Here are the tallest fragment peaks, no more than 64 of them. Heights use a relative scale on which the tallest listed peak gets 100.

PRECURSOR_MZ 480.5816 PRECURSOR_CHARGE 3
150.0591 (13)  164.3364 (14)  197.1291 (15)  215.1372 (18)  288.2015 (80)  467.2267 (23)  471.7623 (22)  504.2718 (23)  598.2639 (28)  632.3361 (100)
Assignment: EHISMPLQTDLR
Est. probability: 90%
Molecular formula: C61H102N18O20S
Monoisotopic mass: 1438.7238 Da
Error: -0.6 ppm
Intensity explained: 76%
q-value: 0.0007
Source protein: Serine/threonine-protein kinase/endoribonuclease IRE2 (ERN2, Q76MJ5)
Position in protein: 825-836
Protein's organism: Homo sapiens
Neutral mass: 1438.723 Da
Specificity: one end was not made by the enzyme
Residues the ladder does not order: E1-S4, P6-L7, T9-D10, L11-R12
Interpreted peaks:
150.0591 (13)(unassigned)  164.3364 (14)(unassigned)  197.1291 (15)(unassigned)  215.1372 (18)(unassigned)  288.2015 (80)(y2)  467.2267 (23)(b4)  471.7623 (22)(unassigned)  504.2718 (23)(y4)  598.2639 (28)(b5)  632.3361 (100)(y5)

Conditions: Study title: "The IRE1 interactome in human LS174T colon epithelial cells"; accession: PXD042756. Taxonomy: Homo sapiens. Experimental condition: strain: LS174T; material: colon epithelial cell line. Enzymatic digestion was performed using trypsin. Instrument = Q Exactive. Fragments with a clear isotope pattern were recalculated as singly charged ions.